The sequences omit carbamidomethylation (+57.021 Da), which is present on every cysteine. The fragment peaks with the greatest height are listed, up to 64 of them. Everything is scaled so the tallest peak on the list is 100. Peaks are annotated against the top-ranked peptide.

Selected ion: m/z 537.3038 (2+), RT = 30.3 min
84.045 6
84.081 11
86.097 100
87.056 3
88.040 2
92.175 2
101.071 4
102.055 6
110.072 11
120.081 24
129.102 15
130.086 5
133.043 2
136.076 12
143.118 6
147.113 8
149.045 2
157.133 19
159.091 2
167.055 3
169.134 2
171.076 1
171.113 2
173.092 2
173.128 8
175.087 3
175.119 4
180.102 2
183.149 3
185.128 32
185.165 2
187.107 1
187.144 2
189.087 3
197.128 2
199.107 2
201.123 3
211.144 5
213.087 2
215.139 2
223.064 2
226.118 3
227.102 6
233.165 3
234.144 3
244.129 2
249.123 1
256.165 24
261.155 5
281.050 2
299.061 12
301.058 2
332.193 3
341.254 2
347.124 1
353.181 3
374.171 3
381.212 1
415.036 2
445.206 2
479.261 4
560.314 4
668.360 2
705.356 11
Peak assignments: 147.113 [y_1]; 261.155 [y_2]; 332.193 [y_3]; 479.261 [y_4]; 705.356 [y_6]; 353.181 [y_6++]; 185.128 [b_2]; 256.165 [b_3]; 129.102 [y_1-H2O]; 130.086 [y_1-NH3]; 244.129 [y_2-NH3]; 157.133 [a_2]; 183.149 [int(LP-CO)]; 199.107 [int(PE-CO)]; 211.144 [int(LP)]; 227.102 [int(PE)]; 374.171 [int(PEF)]; 445.206 [int(PEFA)]; 84.045 [immonium E-H2O]; 84.081 [immonium K-NH3]; 86.097 [immonium L/I]; 87.056 [immonium N]; 102.055 [immonium E]; 120.081 [immonium F]
First choice: IAALPEFANK
Estimated confidence: confident
Modified residues: none; Formula: C50H80N12O14; Calculated mass: 1072.5917 Da; Precursor error: +1.3 ppm; Matched intensity: 70%; Protein match: Cysteine synthase (cysK, B6EJQ9); Protein positions: 283-292; Taxon: Aliivibrio salmonicida; Order not fixed by the main ion series: I1-A2, P5-E6

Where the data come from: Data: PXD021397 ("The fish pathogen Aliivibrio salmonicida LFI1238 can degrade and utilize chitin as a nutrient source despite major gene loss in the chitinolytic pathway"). Taxonomy: Aliivibrio salmonicida LFI1238. Experimental condition: strain: LFI1238; medium: minimal medium with 1% beta-chitin as sole carbon source; time: mid-exponential phase. Digestion was done with trypsin. Mass spectrometer Q Exactive, fragmentation HCD.